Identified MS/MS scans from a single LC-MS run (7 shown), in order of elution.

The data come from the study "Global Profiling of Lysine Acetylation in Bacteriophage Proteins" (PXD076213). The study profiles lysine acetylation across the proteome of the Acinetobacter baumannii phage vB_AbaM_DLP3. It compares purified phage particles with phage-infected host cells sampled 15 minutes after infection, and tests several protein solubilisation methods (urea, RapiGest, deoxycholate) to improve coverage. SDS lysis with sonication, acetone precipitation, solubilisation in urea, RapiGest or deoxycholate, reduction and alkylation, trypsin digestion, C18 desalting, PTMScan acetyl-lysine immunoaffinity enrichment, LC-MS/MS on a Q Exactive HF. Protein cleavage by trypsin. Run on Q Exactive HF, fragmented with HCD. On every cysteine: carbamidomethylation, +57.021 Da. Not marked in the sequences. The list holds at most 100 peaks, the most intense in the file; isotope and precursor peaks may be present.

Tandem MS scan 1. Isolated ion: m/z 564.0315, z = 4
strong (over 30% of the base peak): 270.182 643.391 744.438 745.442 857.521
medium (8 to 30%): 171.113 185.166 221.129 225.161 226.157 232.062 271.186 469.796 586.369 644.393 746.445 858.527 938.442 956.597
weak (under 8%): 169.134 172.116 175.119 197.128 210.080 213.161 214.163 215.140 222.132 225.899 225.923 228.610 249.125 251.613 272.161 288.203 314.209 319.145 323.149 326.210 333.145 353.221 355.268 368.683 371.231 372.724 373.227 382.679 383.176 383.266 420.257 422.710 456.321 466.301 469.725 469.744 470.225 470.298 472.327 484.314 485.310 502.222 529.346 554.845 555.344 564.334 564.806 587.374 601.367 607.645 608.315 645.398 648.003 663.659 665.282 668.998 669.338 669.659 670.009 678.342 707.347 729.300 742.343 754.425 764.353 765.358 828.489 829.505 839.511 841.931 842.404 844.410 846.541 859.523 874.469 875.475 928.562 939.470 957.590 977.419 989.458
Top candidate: TFANHYNELPKPVLM(ox)FCR, 0.90
Mods: oxidation on M15
Elemental formula: C102H153N27O27S2
Error: +4.4 ppm
Bond coverage: 6 of 17
Neutral mass: 2252.097 Da
Peak labels:
y1	175.119
y5	742.343
y7++	469.725
y13++	841.931
y16+++	668.998
b2	249.125
b8	977.419
y5-CH4SO	678.342
y7-CH4SO	874.469
a2	221.129
a2 iso1	222.132
y7++ iso1	470.225
y16+++ iso1	669.338
y7-CH4SO iso1	875.475
Further peaks fit a co-eluting peptide: GLVLTGGGALLR (2+, m/z 563.85): b2 171.113, b3 270.182, y2 288.203, b4 383.266, y4 472.327, b5 484.314, y5 529.346, y6 586.369, y7 643.391, y8 744.438, y9 857.521, y10 956.597

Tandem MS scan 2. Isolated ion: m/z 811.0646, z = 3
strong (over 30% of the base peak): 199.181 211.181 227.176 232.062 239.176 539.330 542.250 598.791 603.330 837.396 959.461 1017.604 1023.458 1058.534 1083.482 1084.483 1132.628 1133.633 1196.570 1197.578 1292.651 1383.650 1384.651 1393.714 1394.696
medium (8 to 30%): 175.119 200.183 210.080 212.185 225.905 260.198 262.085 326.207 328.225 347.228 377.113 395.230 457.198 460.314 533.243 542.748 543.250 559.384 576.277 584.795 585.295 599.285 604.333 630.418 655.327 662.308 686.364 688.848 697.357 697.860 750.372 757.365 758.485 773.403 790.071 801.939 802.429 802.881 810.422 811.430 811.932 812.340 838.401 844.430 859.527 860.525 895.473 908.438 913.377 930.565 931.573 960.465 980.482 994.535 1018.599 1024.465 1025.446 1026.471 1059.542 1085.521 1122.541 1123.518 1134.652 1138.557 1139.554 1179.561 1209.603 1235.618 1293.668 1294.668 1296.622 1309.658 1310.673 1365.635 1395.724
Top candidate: GITNFHSPNDIIVDASM(ox)PAM(ox)IR, 0.99
Mods: oxidation on M17 and oxidation on M20
Elemental formula: C104H167N29O34S2
Error: +2.0 ppm
Bond coverage: 10 of 21
Neutral mass: 2430.172 Da
Peak labels:
y1	175.119
y5	603.330
y6	750.372
y7	837.396
y8	908.438
y9	1023.458
y10	1122.541
y11	1235.618
b7	757.365
b10	1083.482
b10++	542.250
b11	1196.570
b11++	598.791
b12	1309.658
b12++	655.327
y5-CH4SO	539.330
y6-CH4SO	686.364
y7-CH4SO	773.403
y9-CH4SO	959.461
y10-CH4SO	1058.534
b10-H2O++	533.243
b11-NH3	1179.561
b10++ iso1	542.748
b10++ iso2	543.250
y5 iso1	604.333
y7 iso1	838.401
y9-CH4SO iso1	960.465
y9 iso1	1024.465
y10-CH4SO iso1	1059.542
b10 iso1	1084.483
b11 iso1	1197.578
Further peaks fit a co-eluting peptide: IITCDSATQAVLSLK (2+, m/z 810.44): b2 227.176, y2 260.198, b3 328.225, y3 347.228, y4 460.314, y5 559.384, y6 630.418, y8 859.527, y9 930.565, y10 1017.604, y11 1132.628, y12 1292.651

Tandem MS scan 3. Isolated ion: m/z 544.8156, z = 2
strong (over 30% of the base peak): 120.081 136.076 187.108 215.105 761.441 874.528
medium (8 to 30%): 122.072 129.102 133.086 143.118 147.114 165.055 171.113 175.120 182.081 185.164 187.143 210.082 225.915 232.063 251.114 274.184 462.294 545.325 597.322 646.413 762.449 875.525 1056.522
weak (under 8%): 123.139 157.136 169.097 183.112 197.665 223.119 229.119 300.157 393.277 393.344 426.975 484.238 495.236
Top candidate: DVLDAITTIK, 0.99
Mods: none
Elemental formula: C48H85N11O17
Error: +3.8 ppm
Bond coverage: 5 of 9
Neutral mass: 1087.617 Da
Peak labels:
y1	147.114
y4	462.294
y6	646.413
y7	761.441
y8	874.528
b2	215.105
y1-H2O	129.102
a2	187.108
internal-LDA	300.157
y7 iso1	762.449
y8 iso1	875.525

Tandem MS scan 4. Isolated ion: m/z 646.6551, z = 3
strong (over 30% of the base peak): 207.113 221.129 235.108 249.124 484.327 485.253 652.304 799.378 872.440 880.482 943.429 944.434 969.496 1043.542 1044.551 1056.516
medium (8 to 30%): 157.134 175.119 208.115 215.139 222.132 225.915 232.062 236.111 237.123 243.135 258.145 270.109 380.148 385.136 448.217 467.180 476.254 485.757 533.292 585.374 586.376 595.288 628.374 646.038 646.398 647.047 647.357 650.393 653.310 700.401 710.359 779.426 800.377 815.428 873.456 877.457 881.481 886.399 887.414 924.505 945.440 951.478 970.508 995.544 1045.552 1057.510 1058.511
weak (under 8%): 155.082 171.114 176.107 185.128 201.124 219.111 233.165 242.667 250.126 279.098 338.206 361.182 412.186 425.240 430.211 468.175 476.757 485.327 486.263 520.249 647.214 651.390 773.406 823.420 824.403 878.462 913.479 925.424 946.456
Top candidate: ELLSTYDFPGDDTPVIR, 0.99
Mods: none
Elemental formula: C87H132N20O30
Error: +0.8 ppm
Bond coverage: 8 of 16
Neutral mass: 1936.943 Da
Peak labels:
y1	175.119
y4	484.327
y4++	242.667
y5	585.374
y6	700.401
y7	815.428
y8	872.440
y9	969.496
y9++	485.253
b2	243.135
y9-H2O	951.478
y9-H2O++	476.254
b3-H2O	338.206
b4-H2O	425.240
a2	215.139
internal-PGD	270.109
internal-TYD	380.148
internal-PGDD	385.136
internal-STYD	467.180
y9-H2O++ iso1	476.757
y4 iso1	485.327
y9++ iso1	485.757
y9++ iso2	486.263
y5 iso1	586.376
y9 iso1	970.508
Further peaks fit a co-eluting peptide: SFLGSFGFSGER (2+, m/z 645.81): b2 235.108, y3 361.182, y4 448.217, y5 595.288, y6 652.304, y7 799.378, y9 943.429, y10 1056.516

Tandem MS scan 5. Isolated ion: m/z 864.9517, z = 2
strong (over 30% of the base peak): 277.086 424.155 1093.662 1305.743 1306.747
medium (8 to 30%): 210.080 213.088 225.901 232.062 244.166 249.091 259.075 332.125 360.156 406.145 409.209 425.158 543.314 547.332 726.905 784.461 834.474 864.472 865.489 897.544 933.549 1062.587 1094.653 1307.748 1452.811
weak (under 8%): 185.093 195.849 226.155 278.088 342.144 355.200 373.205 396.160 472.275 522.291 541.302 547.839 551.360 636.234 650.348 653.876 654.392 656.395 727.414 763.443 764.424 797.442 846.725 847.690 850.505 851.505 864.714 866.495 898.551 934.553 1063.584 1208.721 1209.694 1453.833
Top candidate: M(ox)EFPDPVIQLAVEPK, 0.99
Mods: oxidation on M1
Elemental formula: C79H125N17O24S
Error: +4.9 ppm
Bond coverage: 10 of 14
Neutral mass: 1727.889 Da
Peak labels:
y2	244.166
y3	373.205
y4	472.275
y5	543.314
y6	656.395
y7	784.461
y8	897.544
y10	1093.662
y10++	547.332
y12	1305.743
y13	1452.811
y13++	726.905
b2	277.086
b3	424.155
b5	636.234
y2-H2O	226.155
y3-H2O	355.200
b2-CH4SO	213.088
b2-H2O	259.075
b3-CH4SO	360.156
b3-H2O	406.145
a2	249.091
a3	396.160
internal-PDPV	409.209
internal-PDPVI	522.291
internal-PDPVIQ	650.348
b2 iso1	278.088
b3 iso1	425.158
y8 iso1	898.551
y12 iso1	1306.747
y12 iso2	1307.748

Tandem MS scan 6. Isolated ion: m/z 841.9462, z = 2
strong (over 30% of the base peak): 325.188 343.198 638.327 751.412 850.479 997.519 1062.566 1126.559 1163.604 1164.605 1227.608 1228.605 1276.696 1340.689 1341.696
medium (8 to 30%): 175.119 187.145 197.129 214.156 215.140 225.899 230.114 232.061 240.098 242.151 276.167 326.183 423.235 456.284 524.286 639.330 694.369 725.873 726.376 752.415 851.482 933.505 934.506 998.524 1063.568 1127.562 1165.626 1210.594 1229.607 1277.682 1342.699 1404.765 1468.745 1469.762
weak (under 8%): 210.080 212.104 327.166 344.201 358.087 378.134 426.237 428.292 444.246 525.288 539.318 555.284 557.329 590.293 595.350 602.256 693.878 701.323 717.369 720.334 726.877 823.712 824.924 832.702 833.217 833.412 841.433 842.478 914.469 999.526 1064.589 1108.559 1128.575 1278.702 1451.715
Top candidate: ITQLTEM(ox)VLNTFTR, 0.99
Mods: oxidation on M7
Elemental formula: C73H123N19O24S
Error: +4.1 ppm
Bond coverage: 12 of 13
Neutral mass: 1681.878 Da
Peak labels:
y1	175.119
y2	276.167
y3	423.235
y4	524.286
y5	638.327
y6	751.412
y7	850.479
y8	997.519
y9	1126.559
y10	1227.608
y11	1340.689
y12	1468.745
b2	215.140
b3	343.198
b4	456.284
b5	557.329
b7	833.412
y9-CH4SO	1062.566
y9-H2O	1108.559
y10-CH4SO	1163.604
y11-CH4SO	1276.696
y12-NH3	1451.715
y12-H2O++	725.873
b2-H2O	197.129
b3-H2O	325.188
b5-H2O	539.318
b8-H2O	914.469
a2	187.145
internal-TQ-H2O	212.104
internal-QL-CO	214.156
internal-TQ	230.114
internal-QL	242.151
internal-TEM(ox)	378.134
internal-TQLT	444.246
b3 iso1	344.201
y4 iso1	525.288
y5 iso1	639.330
y12-H2O++ iso1	726.376
y12-H2O++ iso2	726.877
y6 iso1	752.415
y7 iso1	851.482
y8 iso1	998.524
y8 iso2	999.526
y9-CH4SO iso1	1063.568
y9 iso1	1127.562
y9 iso2	1128.575
y10-CH4SO iso1	1164.605
y10 iso1	1228.605
y10 iso2	1229.607
y11 iso1	1341.696
y11 iso2	1342.699

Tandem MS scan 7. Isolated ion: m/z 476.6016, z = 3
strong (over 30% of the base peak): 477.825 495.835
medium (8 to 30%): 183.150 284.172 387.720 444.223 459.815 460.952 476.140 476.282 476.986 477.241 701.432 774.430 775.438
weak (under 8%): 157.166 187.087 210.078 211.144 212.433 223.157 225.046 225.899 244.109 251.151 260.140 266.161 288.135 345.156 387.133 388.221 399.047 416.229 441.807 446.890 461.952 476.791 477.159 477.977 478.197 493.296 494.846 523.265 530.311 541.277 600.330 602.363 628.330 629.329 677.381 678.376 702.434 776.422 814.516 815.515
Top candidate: TWGVPIPFFVHK, 0.99
Mods: none
Elemental formula: C73H102N16O14
Error: +4.8 ppm
Bond coverage: 8 of 11
Neutral mass: 1426.783 Da
Peak labels:
y2	284.172
y4	530.311
y5	677.381
y6	774.430
y6++	387.720
b2	288.135
b3	345.156
b4	444.223
b5	541.277
y2-H2O	266.161
b5-H2O	523.265
a2	260.140
a4	416.229
internal-PFFVH	628.330
y6++ iso1	388.221
internal-PFFVH iso1	629.329
y6 iso1	775.438